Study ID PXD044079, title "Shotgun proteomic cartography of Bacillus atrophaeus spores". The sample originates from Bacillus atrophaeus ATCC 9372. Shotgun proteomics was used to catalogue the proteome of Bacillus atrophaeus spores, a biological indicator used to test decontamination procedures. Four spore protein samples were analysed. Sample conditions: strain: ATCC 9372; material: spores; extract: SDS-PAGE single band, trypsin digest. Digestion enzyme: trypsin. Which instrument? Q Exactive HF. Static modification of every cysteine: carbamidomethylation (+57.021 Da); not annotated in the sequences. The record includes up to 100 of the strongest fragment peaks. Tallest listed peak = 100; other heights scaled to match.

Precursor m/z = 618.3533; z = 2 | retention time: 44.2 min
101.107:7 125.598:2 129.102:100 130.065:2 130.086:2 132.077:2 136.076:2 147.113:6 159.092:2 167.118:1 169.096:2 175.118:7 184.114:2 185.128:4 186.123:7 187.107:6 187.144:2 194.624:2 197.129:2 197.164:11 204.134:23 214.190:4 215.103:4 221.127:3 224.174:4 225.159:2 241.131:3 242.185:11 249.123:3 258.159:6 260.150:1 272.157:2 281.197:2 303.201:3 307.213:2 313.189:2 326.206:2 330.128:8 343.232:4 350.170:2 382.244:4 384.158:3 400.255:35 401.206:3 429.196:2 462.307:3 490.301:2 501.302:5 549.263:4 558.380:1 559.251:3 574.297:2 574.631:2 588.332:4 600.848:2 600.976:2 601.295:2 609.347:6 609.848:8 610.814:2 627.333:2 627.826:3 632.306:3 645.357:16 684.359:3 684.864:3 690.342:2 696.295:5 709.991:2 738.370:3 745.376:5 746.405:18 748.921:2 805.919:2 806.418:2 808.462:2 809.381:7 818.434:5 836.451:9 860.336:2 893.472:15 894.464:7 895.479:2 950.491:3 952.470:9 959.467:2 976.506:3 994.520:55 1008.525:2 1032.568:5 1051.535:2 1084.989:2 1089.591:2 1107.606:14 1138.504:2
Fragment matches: 101.107 is a1; 129.102 is y1-H2O; 130.086 is y1-NH3; 147.113 is y1; 186.123 is y2-H2O; 187.107 is y2-NH3; 197.129 is internal-PV; 204.134 is y2; 214.190 is a2; 221.127 is internal-TF-CO; 224.174 is b2-H2O; 225.159 is b2-NH3; 242.185 is b2; 249.123 is internal-TF; 303.201 is y3; 326.206 is b3-NH3; 343.232 is b3; 350.170 is internal-TFT; 382.244 is y4-H2O; 400.255 is y4; 462.307 is a4; 490.301 is b4; 501.302 is y5; 588.332 is y6; 609.347 is parent-H2O²⁺; 609.848 is parent-H2O²⁺ iso1; 645.357 is y7; 746.405 is y8; 818.434 is b8-H2O; 836.451 is b8; 893.472 is y9; 976.506 is y10-H2O; 994.520 is y10; 1032.568 is b10; 1089.591 is b11; 1107.606 is y11
What it could be: {"KITFTGSTPVGK": "high, 99%"}
PTMs: none; Calculated monoisotopic mass: 1234.6921 Da; Matched intensity: 70%; Backbone bonds with an ion: 11 of 11; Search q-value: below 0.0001; Taxon: Bacillus atrophaeus
Likely interfering peptide: VDDVIM(ox)TSGER [z=2] - 175.118 is y1; 215.103 is b2; 330.128 is b3; 429.196 is b4; 549.263 is y5; 696.295 is y6; 809.381 is y7; 1138.504 is y10